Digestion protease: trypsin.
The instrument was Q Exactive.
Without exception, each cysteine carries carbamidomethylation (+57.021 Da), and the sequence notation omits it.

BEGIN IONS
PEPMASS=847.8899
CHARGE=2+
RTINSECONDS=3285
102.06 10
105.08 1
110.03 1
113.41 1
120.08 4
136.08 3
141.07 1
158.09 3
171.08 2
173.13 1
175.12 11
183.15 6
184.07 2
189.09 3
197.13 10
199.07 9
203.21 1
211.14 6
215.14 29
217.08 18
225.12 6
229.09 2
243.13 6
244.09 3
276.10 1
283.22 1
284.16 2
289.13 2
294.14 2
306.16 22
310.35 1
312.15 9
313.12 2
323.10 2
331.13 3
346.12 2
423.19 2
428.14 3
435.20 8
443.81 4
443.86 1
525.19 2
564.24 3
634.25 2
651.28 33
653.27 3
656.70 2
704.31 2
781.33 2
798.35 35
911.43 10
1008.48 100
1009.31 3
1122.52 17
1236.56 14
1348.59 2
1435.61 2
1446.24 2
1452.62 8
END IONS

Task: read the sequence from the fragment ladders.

For the precursor at m/z 847.8899 in charge state 2+, the neutral mass is 1693.765 Da.

y series, C-terminal residue first, counted from water plus a proton (19.018):
y1 175.12: +156.10 = R
y2 306.16: +131.04 = M
y3 435.20: +129.04 = E
y4 564.24: +129.04 = E
y5 651.28: +87.04 = S
y6 798.35: +147.07 = F
y7 911.43: +113.08 = L/I
y8 1008.48: +97.05 = P
y9 1122.52: +114.04 = N
y10 1236.56: +114.04 = N
y12 1452.62: +216.06 = possibly D + T, or E + S (order not shown)
Gap between the last y ion and the whole peptide (MH+): 242.15 = possibly K + N (order not shown)

Result: [242.15][216.06]NNPLFSEEMR, incomplete where a mass is shown. I and L are not distinguished.

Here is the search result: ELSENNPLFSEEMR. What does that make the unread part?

Gap 242.15 -> EL (242.127)
Gap 216.06 -> SE (216.075)
Peptide mass: 1693.762 Da (calculated).

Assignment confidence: 98%
Peak annotations:
a1: 102.06
Imm-F: 120.08
y1-NH3: 158.09
y1: 175.12
int(PL-CO): 183.15
int(SE-CO): 189.09
int(SE-H2O): 199.07
int(PL): 211.14
a2: 215.14
int(SE): 217.08
b2-H2O: 225.12
int(NN): 229.09
b2: 243.13
int(EN): 244.09
y2-NH3: 289.13
y2: 306.16
b3-H2O: 312.15
int(SEN-H2O): 313.12
int(SEN): 331.13
int(SEE): 346.12
y3: 435.20
y4: 564.24
y5-NH3: 634.25
y5: 651.28
y6-NH3: 781.33
y6: 798.35
y7: 911.43
y8: 1008.48
y9: 1122.52
y10: 1236.56
y11-NH3: 1348.59
y12-NH3: 1435.61
y12: 1452.62